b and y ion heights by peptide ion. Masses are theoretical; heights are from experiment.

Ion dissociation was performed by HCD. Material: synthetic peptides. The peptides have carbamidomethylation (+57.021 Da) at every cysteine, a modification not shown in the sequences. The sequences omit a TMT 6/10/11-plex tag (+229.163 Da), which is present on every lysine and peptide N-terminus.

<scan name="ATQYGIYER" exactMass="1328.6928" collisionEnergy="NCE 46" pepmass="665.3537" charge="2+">
<data>
  <p mz="175.1190" intensity="999" label="y1"/>
  <p mz="301.2073" intensity="340" label="b1"/>
  <p mz="304.1616" intensity="90" label="y2"/>
  <p mz="402.2550" intensity="310" label="b2"/>
  <p mz="467.2249" intensity="90" label="y3"/>
  <p mz="530.3136" intensity="679" label="b3"/>
  <p mz="580.3090" intensity="30" label="y4"/>
  <p mz="637.3304" intensity="100" label="y5"/>
  <p mz="693.3769" intensity="290" label="b4"/>
  <p mz="750.3984" intensity="729" label="b5"/>
  <p mz="800.3937" intensity="80" label="y6"/>
  <p mz="863.4824" intensity="70" label="b6"/>
  <p mz="928.4523" intensity="40" label="y7"/>
  <p mz="1029.5000" intensity="50" label="y8"/>
</data>
</scan>

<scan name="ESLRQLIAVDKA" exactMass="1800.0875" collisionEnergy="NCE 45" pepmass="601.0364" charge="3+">
<data>
  <p mz="358.2186" intensity="460" label="b4 2+"/>
  <p mz="366.7263" intensity="40" label="y5 2+"/>
  <p mz="422.2479" intensity="230" label="b5 2+"/>
  <p mz="447.3128" intensity="999" label="y2"/>
  <p mz="478.7899" intensity="120" label="b6 2+"/>
  <p mz="535.3320" intensity="180" label="b7 2+"/>
  <p mz="559.3289" intensity="180" label="b3"/>
  <p mz="562.3398" intensity="340" label="y3"/>
  <p mz="570.8505" intensity="200" label="b8 2+"/>
  <p mz="620.3848" intensity="60" label="b9 2+"/>
  <p mz="661.4082" intensity="300" label="y4"/>
  <p mz="677.8983" intensity="310" label="b10 2+"/>
  <p mz="715.4300" intensity="260" label="b4"/>
  <p mz="732.4453" intensity="509" label="y5"/>
  <p mz="845.5294" intensity="170" label="y6"/>
  <p mz="956.5726" intensity="60" label="b6"/>
  <p mz="958.6135" intensity="50" label="y7"/>
  <p mz="1069.6567" intensity="70" label="b7"/>
  <p mz="1140.6938" intensity="70" label="b8"/>
  <p mz="1354.7892" intensity="70" label="b10"/>
</data>
</scan>

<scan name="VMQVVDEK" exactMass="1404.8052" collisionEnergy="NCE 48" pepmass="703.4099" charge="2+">
<data>
  <p mz="329.2386" intensity="999" label="b1"/>
  <p mz="376.2757" intensity="360" label="y1"/>
  <p mz="460.2791" intensity="599" label="b2"/>
  <p mz="505.3183" intensity="460" label="y2"/>
  <p mz="588.3377" intensity="719" label="b3"/>
  <p mz="620.3453" intensity="160" label="y3"/>
  <p mz="687.4061" intensity="160" label="b4"/>
  <p mz="719.4137" intensity="90" label="y4"/>
  <p mz="786.4745" intensity="30" label="b5"/>
  <p mz="818.4821" intensity="50" label="y5"/>
  <p mz="901.5015" intensity="70" label="b6"/>
  <p mz="946.5406" intensity="10" label="y6"/>
  <p mz="1077.5812" intensity="20" label="y7"/>
</data>
</scan>

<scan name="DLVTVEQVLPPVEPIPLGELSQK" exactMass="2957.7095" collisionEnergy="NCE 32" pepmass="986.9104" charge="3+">
<data>
  <p mz="345.1971" intensity="10" label="b1"/>
  <p mz="376.2757" intensity="40" label="y1"/>
  <p mz="458.2812" intensity="20" label="b2"/>
  <p mz="504.3343" intensity="20" label="y2"/>
  <p mz="550.8293" intensity="120" label="y8 2+"/>
  <p mz="591.3663" intensity="50" label="y3"/>
  <p mz="655.8977" intensity="20" label="y10 2+"/>
  <p mz="658.3973" intensity="90" label="b4"/>
  <p mz="704.4504" intensity="30" label="y4"/>
  <p mz="720.4190" intensity="10" label="y11 2+"/>
  <p mz="757.4657" intensity="180" label="b5"/>
  <p mz="818.4796" intensity="20" label="y13 2+"/>
  <p mz="833.4930" intensity="10" label="y5"/>
  <p mz="867.0060" intensity="999" label="y14 2+"/>
  <p mz="886.5083" intensity="130" label="b6"/>
  <p mz="890.5145" intensity="60" label="y6"/>
  <p mz="923.5480" intensity="10" label="y15 2+"/>
  <p mz="1003.5985" intensity="10" label="y7"/>
  <p mz="1014.5669" intensity="270" label="b7"/>
  <p mz="1100.6512" intensity="260" label="y8"/>
  <p mz="1101.6328" intensity="70" label="y18 2+"/>
  <p mz="1113.6353" intensity="300" label="b8"/>
  <p mz="1213.7354" intensity="10" label="y9"/>
  <p mz="1226.7194" intensity="350" label="b9"/>
  <p mz="1310.7881" intensity="190" label="y10"/>
  <p mz="1439.8307" intensity="40" label="y11"/>
  <p mz="1538.8992" intensity="10" label="y12"/>
  <p mz="1635.9519" intensity="50" label="y13"/>
  <p mz="1733.0046" intensity="150" label="y14"/>
</data>
</scan>

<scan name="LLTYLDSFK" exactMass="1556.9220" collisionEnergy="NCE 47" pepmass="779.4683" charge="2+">
<data>
  <p mz="343.2543" intensity="999" label="b1"/>
  <p mz="376.2757" intensity="290" label="y1"/>
  <p mz="456.3383" intensity="360" label="b2"/>
  <p mz="523.3442" intensity="90" label="y2"/>
  <p mz="557.3860" intensity="250" label="b3"/>
  <p mz="610.3762" intensity="210" label="y3"/>
  <p mz="720.4493" intensity="70" label="b4"/>
  <p mz="725.4031" intensity="60" label="y4"/>
  <p mz="833.5334" intensity="20" label="b5"/>
  <p mz="838.4872" intensity="40" label="y5"/>
  <p mz="948.5604" intensity="70" label="b6"/>
  <p mz="1001.5505" intensity="20" label="y6"/>
  <p mz="1035.5924" intensity="10" label="b7"/>
  <p mz="1102.5981" intensity="10" label="y7"/>
</data>
</scan>

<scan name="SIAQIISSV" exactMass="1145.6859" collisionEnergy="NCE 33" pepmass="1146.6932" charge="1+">
<data>
  <p mz="317.2022" intensity="150" label="b1"/>
  <p mz="430.2863" intensity="240" label="b2"/>
  <p mz="501.3234" intensity="320" label="b3"/>
  <p mz="629.3820" intensity="999" label="b4"/>
  <p mz="742.4661" intensity="759" label="b5"/>
  <p mz="855.5501" intensity="400" label="b6"/>
  <p mz="942.5822" intensity="160" label="b7"/>
  <p mz="1029.6141" intensity="40" label="b8"/>
</data>
</scan>

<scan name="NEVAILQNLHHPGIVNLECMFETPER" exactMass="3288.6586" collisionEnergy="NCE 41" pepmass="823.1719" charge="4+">
<data>
  <p mz="175.1190" intensity="340" label="y1"/>
  <p mz="304.1616" intensity="20" label="y2"/>
  <p mz="344.2131" intensity="70" label="b1"/>
  <p mz="401.2143" intensity="300" label="y3"/>
  <p mz="473.2557" intensity="310" label="b2"/>
  <p mz="502.2620" intensity="490" label="y4"/>
  <p mz="551.6405" intensity="140" label="b13 3+"/>
  <p mz="572.3242" intensity="370" label="b3"/>
  <p mz="589.3352" intensity="90" label="b14 3+"/>
  <p mz="622.3580" intensity="30" label="b15 3+"/>
  <p mz="631.3046" intensity="300" label="y5"/>
  <p mz="643.3613" intensity="999" label="b4"/>
  <p mz="660.3723" intensity="70" label="b16 3+"/>
  <p mz="681.3906" intensity="270" label="b10 2+"/>
  <p mz="749.9200" intensity="430" label="b11 2+"/>
  <p mz="756.4453" intensity="779" label="b5"/>
  <p mz="778.3730" intensity="480" label="y6"/>
  <p mz="798.4464" intensity="20" label="b12 2+"/>
  <p mz="826.9572" intensity="150" label="b13 2+"/>
  <p mz="869.5294" intensity="390" label="b6"/>
  <p mz="883.4991" intensity="120" label="b14 2+"/>
  <p mz="909.4135" intensity="240" label="y7"/>
  <p mz="933.0334" intensity="70" label="b15 2+"/>
  <p mz="990.0549" intensity="150" label="b16 2+"/>
  <p mz="997.5880" intensity="130" label="b7"/>
  <p mz="1046.5969" intensity="20" label="b17 2+"/>
  <p mz="1069.4441" intensity="380" label="y8"/>
  <p mz="1111.1182" intensity="30" label="b18 2+"/>
  <p mz="1111.6309" intensity="220" label="b8"/>
  <p mz="1198.4867" intensity="150" label="y9"/>
  <p mz="1224.7150" intensity="240" label="b9"/>
  <p mz="1311.5708" intensity="30" label="y10"/>
  <p mz="1361.7739" intensity="80" label="b10"/>
  <p mz="1425.6138" intensity="40" label="y11"/>
  <p mz="1498.8328" intensity="30" label="b11"/>
  <p mz="1791.8405" intensity="10" label="y15"/>
</data>
</scan>